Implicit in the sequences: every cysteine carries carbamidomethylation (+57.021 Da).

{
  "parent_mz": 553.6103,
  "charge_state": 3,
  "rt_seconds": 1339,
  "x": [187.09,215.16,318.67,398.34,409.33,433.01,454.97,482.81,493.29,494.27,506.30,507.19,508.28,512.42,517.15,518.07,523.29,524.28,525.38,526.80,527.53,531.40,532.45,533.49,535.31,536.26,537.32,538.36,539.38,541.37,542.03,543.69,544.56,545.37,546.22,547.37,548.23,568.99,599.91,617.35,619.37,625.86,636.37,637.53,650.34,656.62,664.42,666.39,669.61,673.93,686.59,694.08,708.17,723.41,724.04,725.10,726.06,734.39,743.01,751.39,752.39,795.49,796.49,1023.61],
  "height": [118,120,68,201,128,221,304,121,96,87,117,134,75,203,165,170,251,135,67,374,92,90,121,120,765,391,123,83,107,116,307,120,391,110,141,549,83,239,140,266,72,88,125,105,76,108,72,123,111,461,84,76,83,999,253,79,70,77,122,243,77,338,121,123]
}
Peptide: HTVQSLEIDLNSM[Oxidation]R
Posterior probability: 99%
Also possible: none
Modifications: oxidation on M13 | Precursor error: -0.2 ppm | Matched intensity: 35% | Bonds covered: 8 of 13 | Stretches of unproven order: H1-L6
Fragment ions:
* 535.31 = b5-H2O
* 795.49 = b7
* 454.97 = b8^2
* 523.29 = y4
* 751.39 = y6
* 568.99 = b10^2
* 433.01 = y7^2
* 512.42 = b9^2
* 398.34 = b7^2
* 409.33 = y3
* 636.37 = y5
* 666.39 = b6
* 1023.61 = b9
* 743.01 = b13^2
* 796.49 = b7 isotope
* 506.30 = y4-NH3
* 669.61 = b12^2
* 625.86 = b11^2
* 752.39 = y6 isotope
* 619.37 = y5-NH3
* 318.67 = y5^2

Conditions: Species sampled: Equus caballus. Digestion was done with trypsin. MS instrument: Orbitrap Fusion. Fragment tolerance: 0.5 m/z.